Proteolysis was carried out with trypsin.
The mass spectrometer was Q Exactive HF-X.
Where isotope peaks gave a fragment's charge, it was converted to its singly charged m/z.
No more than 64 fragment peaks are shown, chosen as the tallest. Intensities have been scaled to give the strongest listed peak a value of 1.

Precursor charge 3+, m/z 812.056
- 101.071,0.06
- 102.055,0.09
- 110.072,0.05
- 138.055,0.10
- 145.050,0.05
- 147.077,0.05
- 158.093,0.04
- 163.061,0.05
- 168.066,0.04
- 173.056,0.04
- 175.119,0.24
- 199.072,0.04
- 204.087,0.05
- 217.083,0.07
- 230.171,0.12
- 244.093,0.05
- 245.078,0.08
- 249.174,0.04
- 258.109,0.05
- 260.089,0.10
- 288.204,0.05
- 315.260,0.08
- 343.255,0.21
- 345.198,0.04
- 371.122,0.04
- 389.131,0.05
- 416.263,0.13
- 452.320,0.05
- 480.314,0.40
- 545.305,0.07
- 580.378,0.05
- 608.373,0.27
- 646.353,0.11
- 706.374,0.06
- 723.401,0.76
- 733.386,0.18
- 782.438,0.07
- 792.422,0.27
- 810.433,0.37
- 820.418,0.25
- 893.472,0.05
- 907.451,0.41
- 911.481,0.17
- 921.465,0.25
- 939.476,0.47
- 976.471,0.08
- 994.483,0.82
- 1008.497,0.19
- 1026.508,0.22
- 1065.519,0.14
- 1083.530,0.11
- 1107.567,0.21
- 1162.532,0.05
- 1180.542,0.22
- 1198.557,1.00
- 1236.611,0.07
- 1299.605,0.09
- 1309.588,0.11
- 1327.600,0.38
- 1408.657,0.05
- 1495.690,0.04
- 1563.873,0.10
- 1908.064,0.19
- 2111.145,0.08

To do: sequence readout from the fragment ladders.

With a charge of 3+, the precursor at m/z 812.056 amounts to 2433.146 Da as a neutral molecule.

In the y series, reading runs from the C-terminus and begins at water plus a proton (19.018):
y1 175.119: +156.101 = R
y2 288.204: +113.085 = L/I
y3 416.263: +128.059 = Q
y4 545.305: +129.042 = E
y5 646.353: +101.048 = T
y6 733.386: +87.033 = S
y7 820.418: +87.032 = S
y8 907.451: +87.033 = S
y9 994.483: +87.032 = S
y10 1107.567: +113.084 = L/I
y11 1236.611: +129.044 = E
y13 1408.657: +172.046 = a gap that may be D + G (this step gives no order)
y14 1495.690: +87.033 = S
Interval from the last y ion to the full peptide (MH+): 938.46 = an unresolved gap

We read the b series from the N-terminus, starting from a proton (1.007):
b1 343.255: +342.248 = L/I with the terminal +229.16
b2 480.314: +137.059 = H
b3 608.373: +128.059 = Q
b4 723.401: +115.028 = D
b5 810.433: +87.032 = S
b6 939.476: +129.043 = E
b7 1026.508: +87.032 = S
b8 1083.530: +57.022 = G
b9 1198.557: +115.027 = D
b10 1327.600: +129.043 = E

The spectrum matches [TMT6plex]-IHQDSESGDELSSSSTEQIR, whose calculated mass is 2433.146 Da. The masses do not tell L from I, so that choice is not read from the ladders.

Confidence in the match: very strong, 99%
Ion assignments: 175.119 is y1 | 288.204 is y2 | 416.263 is y3 | 545.305 is y4 | 646.353 is y5 | 733.386 is y6 | 820.418 is y7 | 907.451 is y8 | 994.483 is y9 | 1107.567 is y10 | 1236.611 is y11 | 1408.657 is y13 | 1495.690 is y14 | 343.255 is b1 | 480.314 is b2 | 608.373 is b3 | 723.401 is b4 | 810.433 is b5 | 939.476 is b6 | 1026.508 is b7 | 1083.530 is b8 | 1198.557 is b9 | 1327.600 is b10 | 158.093 is y1-NH3 | 976.471 is y9-H2O | 706.374 is b4-NH3 | 792.422 is b5-H2O | 921.465 is b6-H2O | 1008.497 is b7-H2O | 1065.519 is b8-H2O | 1180.542 is b9-H2O | 1309.588 is b10-H2O | 315.260 is a1 | 452.320 is a2 | 580.378 is a3 | 782.438 is a5 | 911.481 is a6 | 1299.605 is a10 | 173.056 is internal GD | 199.072 is internal SE-H2O | 217.083 is internal SE | 244.093 is internal QD | 245.078 is internal DE | 258.109 is internal EQ | 260.089 is internal SGD | 389.131 is internal ESGD | 101.071 is Imm-Q | 102.055 is Imm-E | 110.072 is Imm-H | 230.171 is tag ion